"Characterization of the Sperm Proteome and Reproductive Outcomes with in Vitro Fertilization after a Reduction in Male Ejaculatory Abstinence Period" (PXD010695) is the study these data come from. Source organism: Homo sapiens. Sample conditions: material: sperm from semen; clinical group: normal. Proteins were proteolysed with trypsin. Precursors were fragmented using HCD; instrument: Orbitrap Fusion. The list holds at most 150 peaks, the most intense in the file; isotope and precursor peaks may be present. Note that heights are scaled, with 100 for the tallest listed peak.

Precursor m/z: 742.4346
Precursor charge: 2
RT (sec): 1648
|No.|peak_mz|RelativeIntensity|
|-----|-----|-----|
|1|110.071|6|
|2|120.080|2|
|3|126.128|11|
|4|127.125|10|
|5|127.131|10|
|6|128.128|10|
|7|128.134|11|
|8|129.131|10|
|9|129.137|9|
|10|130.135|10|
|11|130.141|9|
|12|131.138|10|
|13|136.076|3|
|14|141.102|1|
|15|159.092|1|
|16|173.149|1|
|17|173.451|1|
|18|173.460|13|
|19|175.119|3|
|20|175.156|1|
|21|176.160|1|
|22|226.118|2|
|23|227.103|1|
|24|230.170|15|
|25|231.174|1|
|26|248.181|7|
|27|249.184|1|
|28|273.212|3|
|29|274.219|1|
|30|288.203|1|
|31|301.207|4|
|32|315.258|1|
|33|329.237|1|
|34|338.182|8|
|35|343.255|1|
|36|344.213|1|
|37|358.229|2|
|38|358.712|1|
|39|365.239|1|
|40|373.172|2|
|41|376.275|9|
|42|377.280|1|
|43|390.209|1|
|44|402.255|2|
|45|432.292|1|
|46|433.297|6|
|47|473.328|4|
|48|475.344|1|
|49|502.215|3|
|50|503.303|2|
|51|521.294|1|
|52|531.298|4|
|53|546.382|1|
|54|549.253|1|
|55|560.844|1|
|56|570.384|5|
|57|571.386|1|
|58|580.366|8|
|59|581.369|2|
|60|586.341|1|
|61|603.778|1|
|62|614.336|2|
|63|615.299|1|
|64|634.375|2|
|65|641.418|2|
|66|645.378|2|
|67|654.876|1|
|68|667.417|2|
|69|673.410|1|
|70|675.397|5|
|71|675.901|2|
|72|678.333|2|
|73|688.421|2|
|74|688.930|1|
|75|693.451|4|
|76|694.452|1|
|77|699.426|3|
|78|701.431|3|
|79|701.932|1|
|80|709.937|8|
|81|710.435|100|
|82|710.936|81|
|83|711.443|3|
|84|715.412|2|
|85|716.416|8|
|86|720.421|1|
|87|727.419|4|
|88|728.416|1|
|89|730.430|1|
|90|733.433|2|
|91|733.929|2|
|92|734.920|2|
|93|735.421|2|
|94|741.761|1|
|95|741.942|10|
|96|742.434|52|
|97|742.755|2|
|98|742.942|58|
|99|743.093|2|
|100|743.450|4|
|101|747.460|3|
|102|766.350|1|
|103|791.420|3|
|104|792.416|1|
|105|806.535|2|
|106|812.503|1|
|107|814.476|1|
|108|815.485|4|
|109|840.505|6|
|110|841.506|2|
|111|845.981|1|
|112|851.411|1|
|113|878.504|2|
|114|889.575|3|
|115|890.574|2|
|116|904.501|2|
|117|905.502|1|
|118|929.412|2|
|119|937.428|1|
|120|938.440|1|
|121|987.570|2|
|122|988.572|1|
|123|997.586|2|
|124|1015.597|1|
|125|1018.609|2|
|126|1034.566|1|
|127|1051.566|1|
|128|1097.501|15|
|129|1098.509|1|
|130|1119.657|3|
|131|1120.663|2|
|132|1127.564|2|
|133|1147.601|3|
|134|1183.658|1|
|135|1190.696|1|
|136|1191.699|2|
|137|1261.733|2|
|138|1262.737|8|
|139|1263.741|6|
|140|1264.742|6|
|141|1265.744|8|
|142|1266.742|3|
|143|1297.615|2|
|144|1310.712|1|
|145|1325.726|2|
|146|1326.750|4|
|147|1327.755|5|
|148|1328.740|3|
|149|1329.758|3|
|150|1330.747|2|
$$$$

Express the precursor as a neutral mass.
A neutral mass of 1482.855 Da follows from (m/z − 1.00728) × 2.

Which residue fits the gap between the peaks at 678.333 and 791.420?
Spacing 113.087 -> leucine or isoleucine (L/I), residue mass 113.084.

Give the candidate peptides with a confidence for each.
{"[TMT6plex]-ATEM[Oxidation]LIFGK[TMT6plex]": "99%"}

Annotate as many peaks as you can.
precursor-CH4SO++ = 710.44 | precursor-CH4SO++ 13C = 710.94 | precursor++ 13C = 742.94 | precursor++ = 742.43 | whole tag = 230.17 | tag reporter = 126.13 | tag reporter = 128.13 | tag reporter = 127.13 | tag reporter = 127.13 | tag reporter = 129.13 | tag reporter = 131.14 | tag reporter = 130.14 | tag reporter = 128.13 | tag reporter = 130.14 | tag reporter = 129.14 | y1 = 376.28 | y3 = 580.37 | y2 = 433.30 | b6-CH4SO = 840.51 | b5-CH4SO = 727.42 | b1 = 301.21 | b3 = 531.30 | precursor++ 13C2 = 743.45 | y4 = 693.45 | y6-CH4SO = 889.58 | a1 = 273.21 | y8-CH4SO = 1119.66 | b5 = 791.42 | precursor-CH4SO++ 13C2 = 711.44 | b4-CH4SO = 614.34 | b6 = 904.50 | a3 = 503.30 | y5 = 806.54 | immonium F = 120.08 | b7-CH4SO = 987.57 | b2 = 402.26 | y3 13C = 581.37 | b4 = 678.33 | b6-CH4SO 13C = 841.51 | precursor-H2O++ 13C = 733.93 | precursor-H2O++ = 733.43 | y8-CH4SO 13C = 1120.66 | y7-CH4SO = 1018.61 | y6-CH4SO 13C = 890.57 | b7-CH4SO 13C = 988.57 | b5-CH4SO 13C = 728.42 | y8 = 1183.66 | y4 13C = 694.45 | b7 = 1051.57 | whole tag 13C = 231.17 | b6 13C = 905.50 | b5 13C = 792.42 | y1 13C = 377.28

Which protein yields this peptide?
Enoyl-CoA delta isomerase 2 (ECI2, O75521), residues 296 to 304.

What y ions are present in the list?
y1, y2, y3, y4, y5 and y8.

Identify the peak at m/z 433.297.
mz=433.297; ion=y2; description=the last 2 residues (GK), charge 1+

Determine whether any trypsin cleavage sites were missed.
Zero missed sites.